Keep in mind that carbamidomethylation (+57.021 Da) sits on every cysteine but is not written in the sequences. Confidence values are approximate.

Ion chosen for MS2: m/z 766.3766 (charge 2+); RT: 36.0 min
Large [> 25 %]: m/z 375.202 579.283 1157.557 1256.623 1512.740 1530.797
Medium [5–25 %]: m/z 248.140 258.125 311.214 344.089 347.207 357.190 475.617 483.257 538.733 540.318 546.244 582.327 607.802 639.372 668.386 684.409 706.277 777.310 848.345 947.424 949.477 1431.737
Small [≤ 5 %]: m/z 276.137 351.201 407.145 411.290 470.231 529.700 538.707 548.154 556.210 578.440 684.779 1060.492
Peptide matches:
  QFVPIVAACPGCGR: secure
Mods: only the fixed ones | Formula: C66H106N20O18S2 | Precursor mass error: -3.2 ppm | Bonds covered: 8 of 13 | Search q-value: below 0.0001 | From protein: 4-hydroxy-3-methylbut-2-en-1-yl diphosphate synthase (flavodoxin) (ispG, Q57BA5) | Protein positions: 299-312 | Taxon: Brucella abortus | Measured neutral mass: 1530.739 Da
Assignments: 1157.557 y11+; 375.202 b3+; 579.283 y11++; 1256.623 y12+; 248.140 a2+; 947.424 y9+; 848.345 y8+; 357.190 b3-H2O+; 777.310 y7+; 546.244 y5+; 706.277 y6+; 258.125 b2-H2O+; 684.409 b6+; 347.207 a3+; 1060.492 y10+; 276.137 b2+

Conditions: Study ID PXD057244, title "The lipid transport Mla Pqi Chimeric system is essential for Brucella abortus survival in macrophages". Sample origin: Brucella abortus. Cells lysed with DDM buffer and sonicated; avidin blocking; MpcA-StrepTag affinity purification on MagStrep XT beads; FASP tryptic digestion; LC-MS/MS on a timsTOF Pro. Experimental condition: material: cell lysate; extract: Strep-tag affinity pull-down of MpcA (MagStrep XT beads). Digest: trypsin. The instrument in this experiment was timsTOF Pro.